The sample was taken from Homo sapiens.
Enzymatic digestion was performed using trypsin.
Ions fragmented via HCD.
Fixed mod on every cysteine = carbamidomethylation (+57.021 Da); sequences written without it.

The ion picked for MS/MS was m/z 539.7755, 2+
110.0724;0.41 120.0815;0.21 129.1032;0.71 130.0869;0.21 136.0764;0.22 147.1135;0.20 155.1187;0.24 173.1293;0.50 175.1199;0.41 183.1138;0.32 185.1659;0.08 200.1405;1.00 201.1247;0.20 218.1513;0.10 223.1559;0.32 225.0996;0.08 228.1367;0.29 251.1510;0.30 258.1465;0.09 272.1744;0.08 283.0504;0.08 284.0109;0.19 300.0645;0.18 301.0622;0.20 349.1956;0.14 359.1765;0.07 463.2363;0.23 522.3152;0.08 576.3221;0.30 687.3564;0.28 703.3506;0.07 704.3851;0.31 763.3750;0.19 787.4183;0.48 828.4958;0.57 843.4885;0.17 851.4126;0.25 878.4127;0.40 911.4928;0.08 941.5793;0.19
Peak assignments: [(129.1032, "y1-H2O"), (130.0869, "y1-NH3"), (147.1135, "y1"), (200.1405, "a2"), (201.1247, "y2-NH3"), (218.1513, "y2"), (228.1367, "b2"), (349.1956, "y3"), (359.1765, "internal-LNM"), (463.2363, "y4"), (576.3221, "y5"), (687.3564, "y6-NH3"), (704.3851, "y6"), (787.4183, "y7-CH4SO"), (851.4126, "y7")]
Leading candidate: NLM(ox)QLNMAK
Certainty: 99%
Not ruled out: -
Elemental formula: C44H79N13O14S2; Intensity explained: 46%; Bond coverage: 7 of 8; From protein: Keratocan (KERA, O60938); Species: Homo sapiens; Measured neutral mass: 1077.536 Da